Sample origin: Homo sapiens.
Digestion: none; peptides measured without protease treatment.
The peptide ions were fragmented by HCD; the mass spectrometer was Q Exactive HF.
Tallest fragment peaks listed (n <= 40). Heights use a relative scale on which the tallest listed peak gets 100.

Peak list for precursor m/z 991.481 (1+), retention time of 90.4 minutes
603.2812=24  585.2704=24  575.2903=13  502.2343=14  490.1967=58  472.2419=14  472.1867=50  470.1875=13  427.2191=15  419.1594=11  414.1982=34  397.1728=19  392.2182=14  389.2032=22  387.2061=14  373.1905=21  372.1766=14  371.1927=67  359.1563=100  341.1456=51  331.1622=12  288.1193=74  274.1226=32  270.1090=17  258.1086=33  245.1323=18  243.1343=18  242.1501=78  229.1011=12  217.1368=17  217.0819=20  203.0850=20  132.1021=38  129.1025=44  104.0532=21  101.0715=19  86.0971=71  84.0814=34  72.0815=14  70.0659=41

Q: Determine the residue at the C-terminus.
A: L/I, that is, leucine or isoleucine.

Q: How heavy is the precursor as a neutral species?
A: 990.474 Da, which is the difference m/z − 1.00728 multiplied by 1.

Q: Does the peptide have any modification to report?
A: None.

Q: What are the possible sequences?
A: SEAAMLQEL 99%

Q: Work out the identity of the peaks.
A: 86.10 imm L/I, 101.07 imm Q, 104.05 imm M, 132.10 y1, 203.09 internal AM, 217.08 b2, 217.14 internal ML-CO, 242.15 internal LQ, 243.13 y2-H2O, 245.13 internal ML, 258.11 internal QE, 274.12 internal AAM, 288.12 b3, 331.16 a4, 341.15 b4-H2O, 359.16 b4, 371.19 y3-H2O, 373.19 internal MLQ, 387.21 internal AAML, 389.20 y3, 472.19 b5-H2O, 490.20 b5, 502.23 internal MLQE, 575.29 a6, 585.27 b6-H2O, 603.28 b6